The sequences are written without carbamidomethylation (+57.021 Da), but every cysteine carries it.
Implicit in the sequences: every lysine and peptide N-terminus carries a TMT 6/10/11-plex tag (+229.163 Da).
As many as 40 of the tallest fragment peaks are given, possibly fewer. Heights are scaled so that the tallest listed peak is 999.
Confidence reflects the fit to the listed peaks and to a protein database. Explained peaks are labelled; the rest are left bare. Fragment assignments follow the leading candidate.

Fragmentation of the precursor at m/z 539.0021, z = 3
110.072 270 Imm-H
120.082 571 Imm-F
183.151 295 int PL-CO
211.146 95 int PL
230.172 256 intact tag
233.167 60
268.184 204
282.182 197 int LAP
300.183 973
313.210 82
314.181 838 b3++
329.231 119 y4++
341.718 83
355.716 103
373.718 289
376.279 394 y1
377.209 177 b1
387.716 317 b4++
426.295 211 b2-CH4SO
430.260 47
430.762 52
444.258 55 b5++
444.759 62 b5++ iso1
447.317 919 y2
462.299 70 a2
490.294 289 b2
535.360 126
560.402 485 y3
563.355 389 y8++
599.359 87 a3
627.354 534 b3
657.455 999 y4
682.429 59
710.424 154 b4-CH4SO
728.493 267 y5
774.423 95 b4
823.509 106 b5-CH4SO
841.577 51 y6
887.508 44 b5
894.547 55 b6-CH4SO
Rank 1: M(+15.99)LHFLAPLAK
Match confidence: confident
Modifications: oxidation on M1 | Chemical formula: C71[13C]8H129N15[15N]2O16S | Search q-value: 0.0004 | Protein match: Polyprenyl synthetase (Dhaf_3364, B8G2N2) | Protein positions: 118-127 | Precursor neutral mass: 1613.984 Da | Residues whose order the peaks leave open: none

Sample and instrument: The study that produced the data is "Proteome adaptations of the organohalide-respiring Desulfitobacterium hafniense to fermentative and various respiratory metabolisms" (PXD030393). The sample originates from Desulfitobacterium hafniense DCB-2. Recorded for this sample: strain: DCB-2; material: cells; extract: OFF-Gel peptide fraction; fraction: 12. Proteolytic enzyme: trypsin. Mass spectrometer: Orbitrap Fusion Lumos. Fragmentation method: HCD.